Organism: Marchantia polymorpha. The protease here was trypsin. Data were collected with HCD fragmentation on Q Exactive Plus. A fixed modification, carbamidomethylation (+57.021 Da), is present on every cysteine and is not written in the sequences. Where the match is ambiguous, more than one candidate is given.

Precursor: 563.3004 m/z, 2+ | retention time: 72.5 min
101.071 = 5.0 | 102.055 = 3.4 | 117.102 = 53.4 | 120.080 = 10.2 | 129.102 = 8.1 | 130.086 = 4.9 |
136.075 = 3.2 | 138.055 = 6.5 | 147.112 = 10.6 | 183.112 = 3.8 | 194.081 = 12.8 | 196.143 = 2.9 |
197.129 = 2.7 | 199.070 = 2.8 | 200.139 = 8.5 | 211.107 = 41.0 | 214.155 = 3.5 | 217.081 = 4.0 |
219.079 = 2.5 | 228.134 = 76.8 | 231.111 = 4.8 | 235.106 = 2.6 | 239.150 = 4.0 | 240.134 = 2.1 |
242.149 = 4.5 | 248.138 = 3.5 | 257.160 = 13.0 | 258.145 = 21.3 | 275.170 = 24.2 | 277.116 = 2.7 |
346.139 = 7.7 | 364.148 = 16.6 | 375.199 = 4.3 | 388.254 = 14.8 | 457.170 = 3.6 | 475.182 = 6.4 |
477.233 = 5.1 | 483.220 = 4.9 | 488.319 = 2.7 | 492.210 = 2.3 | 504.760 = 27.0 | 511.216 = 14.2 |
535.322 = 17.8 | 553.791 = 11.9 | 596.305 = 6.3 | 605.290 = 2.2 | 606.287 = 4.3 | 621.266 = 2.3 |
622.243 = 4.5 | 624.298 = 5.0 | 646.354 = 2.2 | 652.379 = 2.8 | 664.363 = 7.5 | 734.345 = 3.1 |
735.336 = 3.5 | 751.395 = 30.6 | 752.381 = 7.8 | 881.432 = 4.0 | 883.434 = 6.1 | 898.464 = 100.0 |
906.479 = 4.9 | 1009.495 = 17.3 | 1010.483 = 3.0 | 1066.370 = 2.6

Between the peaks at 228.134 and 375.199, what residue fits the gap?
Peak-to-peak difference 147.065; matches phenylalanine (F), residue mass 147.068.

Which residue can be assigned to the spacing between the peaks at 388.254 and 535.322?
The two peaks differ by 147.068; this matches phenylalanine (F), residue mass 147.068.

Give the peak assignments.
y1 +K (147.112) | y2 +Q (275.170) | y3 +I (388.254) | y4 +F (535.322) | y5 +E (664.363) | y6 +S (751.395) | y7 +F (898.464) | b2 +VQ (228.134) | b3 +F (375.199) | y1-H2O (129.102) | y1-NH3 (130.086) | y2-H2O (257.160) | y2-NH3 (258.145) | y5-H2O (646.354) | y7-NH3 (881.432) | y8-NH3 (1009.495) | y8-H2O(2+) (504.760) | b2-NH3 (211.107) | a2 (200.139) | int. SE-H2O (199.070) | int. IQ-CO (214.155) | int. SE (217.081) | int. FS (235.106) | int. IQ (242.149) | int. EF (277.116) | int. FSE-H2O (346.139) | int. FSE (364.148) | int. SEFI (477.233) | int. QFSE (492.210) | int. FSEF (511.216) | Imm-Q (101.071) | Imm-E (102.055) | Imm-F (120.080)

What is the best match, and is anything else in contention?
VQFSEFIQK 0.99

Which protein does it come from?
Proteasome subunit beta (AXG93_402s1200, A0A176WC47), residues 54 to 62.

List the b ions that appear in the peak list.
b2 and b3.

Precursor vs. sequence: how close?
That is an error of -0.3 ppm, since the calculated m/z is 563.3006.

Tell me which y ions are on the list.
y1, y2, y3, y4, y5, y6 and y7.